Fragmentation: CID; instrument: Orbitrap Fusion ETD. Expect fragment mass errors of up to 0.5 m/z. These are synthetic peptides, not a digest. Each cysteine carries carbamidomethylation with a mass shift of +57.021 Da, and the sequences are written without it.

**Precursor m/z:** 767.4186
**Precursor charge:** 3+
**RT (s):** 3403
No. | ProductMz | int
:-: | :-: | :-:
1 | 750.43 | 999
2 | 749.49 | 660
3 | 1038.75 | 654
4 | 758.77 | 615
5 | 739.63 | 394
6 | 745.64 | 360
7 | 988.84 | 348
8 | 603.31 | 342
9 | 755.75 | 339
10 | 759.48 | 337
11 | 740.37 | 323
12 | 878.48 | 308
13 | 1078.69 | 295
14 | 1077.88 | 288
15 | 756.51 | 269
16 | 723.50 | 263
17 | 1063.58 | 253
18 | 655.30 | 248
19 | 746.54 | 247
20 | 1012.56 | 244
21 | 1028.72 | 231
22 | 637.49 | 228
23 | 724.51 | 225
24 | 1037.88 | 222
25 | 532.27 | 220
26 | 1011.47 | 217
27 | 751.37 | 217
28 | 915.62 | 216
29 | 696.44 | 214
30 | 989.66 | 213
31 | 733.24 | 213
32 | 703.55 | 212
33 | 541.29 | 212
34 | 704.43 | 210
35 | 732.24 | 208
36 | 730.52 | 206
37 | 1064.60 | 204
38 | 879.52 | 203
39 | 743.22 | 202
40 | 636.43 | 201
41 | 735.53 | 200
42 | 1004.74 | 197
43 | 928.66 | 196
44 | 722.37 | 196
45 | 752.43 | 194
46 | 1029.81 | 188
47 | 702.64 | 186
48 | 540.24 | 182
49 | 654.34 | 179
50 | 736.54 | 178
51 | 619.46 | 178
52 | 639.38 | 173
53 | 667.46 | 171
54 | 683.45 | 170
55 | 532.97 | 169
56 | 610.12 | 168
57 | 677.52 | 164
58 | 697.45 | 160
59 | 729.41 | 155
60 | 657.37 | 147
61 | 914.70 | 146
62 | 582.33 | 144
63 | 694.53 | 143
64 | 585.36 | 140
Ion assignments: y5+ at 582.33, y6+ at 696.44, y9+ at 1011.47, y17++ at 988.84, b6+ at 722.37, b9+ at 1063.58, b16++ at 928.66, b19++ at 1077.88, y11++ or b16+++ at 619.46, b9+ 13C at 1064.60
Top hit: PQVFHLLLDLLDAENHQAVK, 0.99
Theoretical neutral mass: 2299.2325 Da
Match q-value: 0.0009
Order taken from the database: P1-V3, F4-L6, L7-D9, D12-E14, Q17-V19